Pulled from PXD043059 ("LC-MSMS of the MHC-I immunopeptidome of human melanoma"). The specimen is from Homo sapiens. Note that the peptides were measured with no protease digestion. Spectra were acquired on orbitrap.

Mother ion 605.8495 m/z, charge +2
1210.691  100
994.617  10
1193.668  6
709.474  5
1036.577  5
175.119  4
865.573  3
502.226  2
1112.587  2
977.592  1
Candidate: SEERPPIVKR (0.90)
Bond coverage: 4 of 9; From protein: Transforming growth factor-beta receptor-associated protein 1 (TGFBRAP1, Q8WUH2); Taxon: Homo sapiens; Neutral mass: 1209.684 Da
Interpreted peaks:
y1 +R 175.119
y6 709.474
y7 +R 865.573
y8 +E 994.617
b4 502.226
b9 1036.577
y8-NH3 977.592
precursor 1210.691